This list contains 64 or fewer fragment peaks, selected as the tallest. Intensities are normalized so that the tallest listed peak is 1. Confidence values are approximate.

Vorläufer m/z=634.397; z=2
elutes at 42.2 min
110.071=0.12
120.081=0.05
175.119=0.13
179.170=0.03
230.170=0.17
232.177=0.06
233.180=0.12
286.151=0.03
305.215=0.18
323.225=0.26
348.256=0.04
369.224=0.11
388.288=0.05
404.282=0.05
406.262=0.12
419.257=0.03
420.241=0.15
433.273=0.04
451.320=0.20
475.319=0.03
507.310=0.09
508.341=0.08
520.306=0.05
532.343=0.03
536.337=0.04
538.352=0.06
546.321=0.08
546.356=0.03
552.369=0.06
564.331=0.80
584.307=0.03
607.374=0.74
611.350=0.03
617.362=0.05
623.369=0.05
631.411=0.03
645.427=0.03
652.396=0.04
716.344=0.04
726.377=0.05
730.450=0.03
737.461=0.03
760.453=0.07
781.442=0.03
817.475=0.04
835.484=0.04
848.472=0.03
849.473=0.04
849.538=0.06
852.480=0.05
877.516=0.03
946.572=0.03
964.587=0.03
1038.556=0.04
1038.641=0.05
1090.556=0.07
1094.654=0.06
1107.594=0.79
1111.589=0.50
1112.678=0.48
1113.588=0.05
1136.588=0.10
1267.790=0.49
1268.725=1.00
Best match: [TMTpro]-VAAVN[Deamidated]GK[TMTpro]
Assignment confidence: 0.75
Measured neutral mass: 1266.779 Da
Explained peaks: y1 451.320, y2 508.341, y3 623.369, b1 404.282, b2 475.319, b3 546.356, b4 645.427, b5 760.453, b6 817.475, prec 1267.790, intact tag 305.215

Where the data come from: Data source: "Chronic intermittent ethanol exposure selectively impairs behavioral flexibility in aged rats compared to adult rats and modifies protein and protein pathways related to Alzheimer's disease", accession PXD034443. Derived from Rattus norvegicus. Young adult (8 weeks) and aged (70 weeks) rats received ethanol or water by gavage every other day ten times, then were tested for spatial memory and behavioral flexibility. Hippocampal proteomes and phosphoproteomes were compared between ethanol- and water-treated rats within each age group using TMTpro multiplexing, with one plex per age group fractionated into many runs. Conditions of this sample: material: hippocampus; time: aged (70 weeks old at start); tmt mix: ethanol gavage and water gavage rats; fraction: 4. The protease used was trypsin. Instrument: Q Exactive HF.